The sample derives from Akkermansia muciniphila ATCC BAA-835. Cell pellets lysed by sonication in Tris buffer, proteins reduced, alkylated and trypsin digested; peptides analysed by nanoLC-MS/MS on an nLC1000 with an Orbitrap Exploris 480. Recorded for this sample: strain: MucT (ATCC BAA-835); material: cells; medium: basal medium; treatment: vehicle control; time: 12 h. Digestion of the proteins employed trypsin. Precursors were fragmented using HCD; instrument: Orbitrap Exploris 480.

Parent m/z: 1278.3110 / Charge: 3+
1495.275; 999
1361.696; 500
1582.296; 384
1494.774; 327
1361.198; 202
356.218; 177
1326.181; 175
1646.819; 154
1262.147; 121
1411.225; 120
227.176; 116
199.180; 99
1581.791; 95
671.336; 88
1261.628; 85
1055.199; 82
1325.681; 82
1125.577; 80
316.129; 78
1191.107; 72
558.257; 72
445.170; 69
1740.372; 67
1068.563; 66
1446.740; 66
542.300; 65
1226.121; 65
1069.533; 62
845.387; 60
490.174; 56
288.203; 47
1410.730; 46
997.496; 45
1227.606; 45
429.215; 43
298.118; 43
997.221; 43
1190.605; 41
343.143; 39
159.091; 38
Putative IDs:
1. IIEWEC(pam)PAVAQAAMISGVAQSPIRDMEAYTLELR, probability 40%
Measured neutral mass: 3831.911 Da
Explained peaks: 159.091 Imm-W; 199.180 a2; 227.176 b2; 288.203 y2; 343.143 internal C(pam)PA; 356.218 b3; 429.215 internal IEW; 445.170 internal EWE; 490.174 internal WEC(pam); 542.300 b4; 558.257 internal IEWE; 671.336 b5; 845.387 b6; 1125.577 y9; 1190.605 y21++; 1191.107 y21++ iso1; 1226.121 y22++; 1261.628 y23++; 1325.681 y24++; 1326.181 y24++ iso1; 1361.198 y25++; 1361.696 y25++ iso1; 1410.730 y26++; 1411.225 y26++ iso1; 1494.774 y28++; 1495.275 y28++ iso1; 1581.791 y29++